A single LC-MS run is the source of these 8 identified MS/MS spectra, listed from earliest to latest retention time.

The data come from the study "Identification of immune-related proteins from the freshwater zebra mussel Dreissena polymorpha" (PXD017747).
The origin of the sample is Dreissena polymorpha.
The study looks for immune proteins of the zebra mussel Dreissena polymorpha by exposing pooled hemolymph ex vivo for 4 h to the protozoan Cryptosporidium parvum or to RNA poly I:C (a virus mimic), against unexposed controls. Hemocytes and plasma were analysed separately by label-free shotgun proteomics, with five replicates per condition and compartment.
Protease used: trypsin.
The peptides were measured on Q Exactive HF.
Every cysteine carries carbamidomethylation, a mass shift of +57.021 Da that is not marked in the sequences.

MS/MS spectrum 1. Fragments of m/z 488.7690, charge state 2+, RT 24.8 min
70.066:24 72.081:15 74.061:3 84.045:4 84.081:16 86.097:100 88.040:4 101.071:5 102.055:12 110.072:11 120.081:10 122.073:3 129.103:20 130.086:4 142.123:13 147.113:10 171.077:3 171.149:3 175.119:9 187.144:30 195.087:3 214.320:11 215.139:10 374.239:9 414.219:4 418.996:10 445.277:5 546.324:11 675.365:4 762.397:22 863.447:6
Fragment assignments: 147.113 y1 +K, 374.239 y3 +NL, 445.277 y4 +A, 546.324 y5 +T, 675.365 y6 +E, 762.397 y7 +S, 863.447 y8 +T, 215.139 b2 +IT, 129.103 y1-18, 130.086 y1-17, 187.144 a2, 74.061 imm. T, 84.045 imm. E-18, 84.081 imm. K-17, 86.097 imm. L/I, 102.055 imm. E
Rank 1: ITSETANLK
Posterior probability: 0.99
Precursor mass error: -0.2 ppm
Matched intensity: 67%
Observed mass: 975.523 Da

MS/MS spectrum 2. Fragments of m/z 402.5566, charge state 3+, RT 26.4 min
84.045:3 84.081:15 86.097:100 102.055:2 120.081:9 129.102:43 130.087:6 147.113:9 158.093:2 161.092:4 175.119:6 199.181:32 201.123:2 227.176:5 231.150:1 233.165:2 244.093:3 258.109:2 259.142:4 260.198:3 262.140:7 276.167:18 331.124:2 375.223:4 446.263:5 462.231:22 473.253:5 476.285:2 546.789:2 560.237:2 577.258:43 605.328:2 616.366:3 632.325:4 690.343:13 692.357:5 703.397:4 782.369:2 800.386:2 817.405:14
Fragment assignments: 147.113 y1 +K, 262.140 y2 +D, 375.223 y3 +L, 446.263 y4 +A, 632.325 y6 +GE, 817.405 y8 +GQ, 473.253 y9(2+) +K, 546.789 y10(2+) +F, 129.102 y1-18, 130.087 y1-17, 800.386 y8-17, 233.165 a2, 258.109 int(GEA), 84.045 imm. E-18, 84.081 imm. K-17, 86.097 imm. L/I, 102.055 imm. E, 120.081 imm. F
Rank 1: IFKGQGEALDK
Posterior probability: 0.99
Precursor mass error: +2.3 ppm
Matched intensity: 56%
Observed mass: 1204.648 Da

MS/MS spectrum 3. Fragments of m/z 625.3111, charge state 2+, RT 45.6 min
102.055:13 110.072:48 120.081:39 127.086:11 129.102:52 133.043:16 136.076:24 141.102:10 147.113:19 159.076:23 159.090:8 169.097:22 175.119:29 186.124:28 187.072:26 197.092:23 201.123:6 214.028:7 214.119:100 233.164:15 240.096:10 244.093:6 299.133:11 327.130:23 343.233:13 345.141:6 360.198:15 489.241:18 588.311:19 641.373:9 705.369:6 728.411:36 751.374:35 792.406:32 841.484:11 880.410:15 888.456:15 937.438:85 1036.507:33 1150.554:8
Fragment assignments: 175.119 y1 +R, 360.198 y3 +QG, 489.241 y4 +E, 588.311 y5 +V, 751.374 y6 +Y, 880.410 y7 +E, 937.438 y8 +G, 1036.507 y9 +V, 1150.554 y10 +N, 214.119 b2 +VN, 197.092 b2-17, 186.124 a2, 102.055 imm. E, 136.076 imm. Y
Rank 1: VNVGEYVEQGR
Posterior probability: 0.99
Precursor mass error: -1.8 ppm
Matched intensity: 48%
Observed mass: 1248.608 Da
Further peaks fit a co-eluting peptide: DAGTISGM[Oxidation]NVLR (2+), giving 187.072 b2, 244.093 b3, 345.141 b4, 705.369 y6, 792.406 y7

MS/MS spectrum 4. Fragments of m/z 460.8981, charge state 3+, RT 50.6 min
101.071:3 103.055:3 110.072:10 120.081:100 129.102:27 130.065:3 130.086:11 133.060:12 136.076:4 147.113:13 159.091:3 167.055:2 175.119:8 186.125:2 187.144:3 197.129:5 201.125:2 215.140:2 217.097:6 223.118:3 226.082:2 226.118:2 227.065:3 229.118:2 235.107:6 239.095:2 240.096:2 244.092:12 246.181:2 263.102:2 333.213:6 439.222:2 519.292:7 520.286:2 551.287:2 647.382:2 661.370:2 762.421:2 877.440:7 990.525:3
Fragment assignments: 147.113 y1 +K, 246.181 y2 +V, 333.213 y3 +S, 519.292 y4 +W, 647.382 y5 +K, 762.421 y6 +D, 877.440 y7 +D, 439.222 y7(2+), 990.525 y8 +L, 263.102 b2 +FD, 129.102 y1-18, 130.086 y1-17, 551.287 y9-17(2+), 235.107 a2, 201.125 int(LD-28), 229.118 int(LD), 244.092 int(DQ), 101.071 imm. Q, 120.081 imm. F, 159.091 imm. W
Rank 1: FDQLDDKWSVK
Posterior probability: 0.99
Precursor mass error: +0.2 ppm
Matched intensity: 74%
Observed mass: 1379.672 Da

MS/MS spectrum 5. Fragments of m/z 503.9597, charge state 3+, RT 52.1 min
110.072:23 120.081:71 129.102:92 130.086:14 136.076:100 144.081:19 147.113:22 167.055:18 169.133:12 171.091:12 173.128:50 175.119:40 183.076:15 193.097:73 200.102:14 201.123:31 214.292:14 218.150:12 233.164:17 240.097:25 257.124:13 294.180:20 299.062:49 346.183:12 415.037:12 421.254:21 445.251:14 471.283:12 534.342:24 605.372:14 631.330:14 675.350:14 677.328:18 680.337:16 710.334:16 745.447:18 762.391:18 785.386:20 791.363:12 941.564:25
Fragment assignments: 147.113 y1 +K, 745.447 y6, 941.564 y8 +PV, 471.283 y8(2+), 200.102 b2 +AQ, 129.102 y1-18, 130.086 y1-17, 183.076 b2-17
Rank 1: AQQQLPVDLELKK
Posterior probability: 0.90
Precursor mass error: +0.7 ppm
Matched intensity: 21%
Observed mass: 1508.857 Da

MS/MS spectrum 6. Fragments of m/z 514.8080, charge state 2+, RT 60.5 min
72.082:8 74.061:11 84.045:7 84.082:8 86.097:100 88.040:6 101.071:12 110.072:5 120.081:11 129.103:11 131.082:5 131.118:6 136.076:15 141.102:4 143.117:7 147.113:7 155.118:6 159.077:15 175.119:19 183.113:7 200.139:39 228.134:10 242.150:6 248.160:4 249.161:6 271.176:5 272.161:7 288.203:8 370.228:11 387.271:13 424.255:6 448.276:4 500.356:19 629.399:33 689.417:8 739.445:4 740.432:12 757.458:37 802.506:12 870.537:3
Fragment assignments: 175.119 y1 +R, 288.203 y2 +L, 387.271 y3 +V, 500.356 y4 +I, 629.399 y5 +E, 757.458 y6 +Q, 870.537 y7 +L, 159.077 b2 +TG, 272.161 b3 +L, 271.176 y2-17, 739.445 y6-18, 740.432 y6-17, 370.228 y6-18(2+), 74.061 a1, 131.082 a2, 242.150 int(LQ), 72.082 imm. V, 84.045 imm. E-18, 86.097 imm. L/I, 101.071 imm. Q
Rank 1: TGLQEIVLR
Posterior probability: 0.99
Precursor mass error: -1.1 ppm
Matched intensity: 65%
Observed mass: 1027.601 Da

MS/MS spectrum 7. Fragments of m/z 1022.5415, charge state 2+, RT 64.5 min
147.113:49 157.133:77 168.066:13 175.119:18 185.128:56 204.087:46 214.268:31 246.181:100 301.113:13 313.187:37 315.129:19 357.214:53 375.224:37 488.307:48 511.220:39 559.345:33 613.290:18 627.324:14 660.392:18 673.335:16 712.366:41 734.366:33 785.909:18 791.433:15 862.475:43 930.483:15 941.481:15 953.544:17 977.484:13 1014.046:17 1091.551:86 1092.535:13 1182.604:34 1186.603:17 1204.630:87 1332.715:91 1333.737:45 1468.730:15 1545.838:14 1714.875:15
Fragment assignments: 147.113 y1 +K, 246.181 y2 +V, 375.224 y3 +E, 488.307 y4 +L, 559.345 y5 +A, 660.392 y6 +T, 791.433 y7 +M, 862.475 y8 +A, 977.484 y9 +D, 1091.551 y10 +N, 1204.630 y11 +L, 1332.715 y12 +K, 1545.838 y14 +NV, 930.483 y17(2+) +QGE, 185.128 b2 +AI, 313.187 b3 +Q, 613.290 b6 +GEN, 712.366 b7 +V, 953.544 b9 +KL, 1182.604 b11 +ND, 627.324 b12(2+) +A, 357.214 y3-18, 1186.603 y11-18, 1714.875 y16-17, 1468.730 b14-17, 734.366 b14-18(2+), 157.133 a2, 1014.046 precursor-17(2+), 301.113 int(GEN), 315.129 int(QGE)
Rank 1: AIQGENVKLNDAMTALEVK
Posterior probability: 0.99
Precursor mass error: +0.7 ppm
Matched intensity: 81%
Observed mass: 2043.068 Da

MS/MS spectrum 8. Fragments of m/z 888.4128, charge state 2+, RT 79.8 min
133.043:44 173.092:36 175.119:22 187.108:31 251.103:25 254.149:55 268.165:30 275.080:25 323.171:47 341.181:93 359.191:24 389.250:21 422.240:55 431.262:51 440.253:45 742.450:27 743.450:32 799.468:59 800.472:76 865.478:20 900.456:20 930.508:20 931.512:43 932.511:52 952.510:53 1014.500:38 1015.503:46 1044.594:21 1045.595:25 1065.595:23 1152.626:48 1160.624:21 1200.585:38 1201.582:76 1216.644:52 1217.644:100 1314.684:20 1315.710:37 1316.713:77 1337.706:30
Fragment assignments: 175.119 y1 +R, 389.250 y3 +TL, 865.478 y7, 952.510 y8 +S, 1065.595 y9 +L, 1152.626 y10 +S, 1337.706 y12 +GQ, 251.103 a2, 133.043 imm. C(cam)
Rank 1: DYCGQSLSYVVDTLR
Posterior probability: 0.90
Precursor mass error: -4.8 ppm
Matched intensity: 17%
Observed mass: 1774.811 Da